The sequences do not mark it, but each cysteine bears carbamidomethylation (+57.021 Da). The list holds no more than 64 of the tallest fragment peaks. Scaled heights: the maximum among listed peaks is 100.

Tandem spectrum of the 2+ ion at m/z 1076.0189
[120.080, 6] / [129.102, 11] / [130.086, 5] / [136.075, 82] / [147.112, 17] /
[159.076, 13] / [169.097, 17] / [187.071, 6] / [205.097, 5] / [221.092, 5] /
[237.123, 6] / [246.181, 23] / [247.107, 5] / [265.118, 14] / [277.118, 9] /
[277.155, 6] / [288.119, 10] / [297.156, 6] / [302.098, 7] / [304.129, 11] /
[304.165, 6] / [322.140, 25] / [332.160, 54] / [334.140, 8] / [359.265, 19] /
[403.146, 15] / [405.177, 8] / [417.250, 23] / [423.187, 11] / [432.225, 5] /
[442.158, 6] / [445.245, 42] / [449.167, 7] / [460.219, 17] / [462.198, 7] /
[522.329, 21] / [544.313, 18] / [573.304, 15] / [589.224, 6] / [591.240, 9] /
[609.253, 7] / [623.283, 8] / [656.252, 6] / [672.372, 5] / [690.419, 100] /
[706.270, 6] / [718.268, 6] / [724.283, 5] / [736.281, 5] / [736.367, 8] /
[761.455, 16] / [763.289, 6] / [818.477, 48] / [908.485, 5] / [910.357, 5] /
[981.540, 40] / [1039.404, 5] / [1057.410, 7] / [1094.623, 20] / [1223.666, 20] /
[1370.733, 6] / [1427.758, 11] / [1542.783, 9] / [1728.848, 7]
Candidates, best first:
* TGYTGEDGFELYGAPAYIVK (99%)
Monoisotopic mass: 2150.0208 Da
Precursor mass error: +1.1 ppm
Intensity explained: 87%
Cleavages seen: 16 of 19
Species: Prevotella intermedia
Order not shown by the fragments: T1-G2, G5-E6, P15-A16
Annotated peaks: y6 (690.419) | imm Y (136.075) | int. PAY (332.160) | y8 (818.477) | int. PAYI (445.245) | y9 (981.540) | b3 (322.140) | y2 (246.181) | y4 (522.329) | y11 (1223.666) | y10 (1094.623) | y3 (359.265) | int. PAYIV (544.313) | y1 (147.112) | int. AP (169.097) | y7 (761.455) | int. TGED (403.146) | int. YT (265.118) | b2 (159.076) | y13 (1427.758) | y1-H2O (129.102) | b4 (423.187) | b3-H2O (304.129) | int. TGE (288.119) | b6-H2O (591.240) | int. FE (277.118) | y14 (1542.783) | b4-H2O (405.177) | int. GFE (334.140) | int. GED (302.098) | int. EDGF (449.167) | y16 (1728.848) | b5-H2O (462.198) | b6 (609.253) | b10 (1057.410) | b8-H2O (763.289) | int. GE (187.071) | imm F (120.080) | int. LY (277.155) | int. GAPA (297.156) | b7-H2O (706.270) | int. YT-CO (237.123) | y12 (1370.733) | y1-NH3 (130.086) | int. YT-H2O (247.107) | b9-H2O (910.357) | int. GF (205.097) | b10-H2O (1039.404) | int. GY (221.092) | b7 (724.283)

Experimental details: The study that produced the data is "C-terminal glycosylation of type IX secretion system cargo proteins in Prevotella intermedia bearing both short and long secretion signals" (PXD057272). The sample is from Prevotella intermedia ATCC 25611 = DSM 20706. Experimental condition: strain: ATCC 25611; medium: brain-heart infusion and tryptic soy broth with hemin, vitamin K and cysteine; time: 24 h growth. Protein digestion was performed with trypsin. Instrument: Orbitrap Fusion Lumos.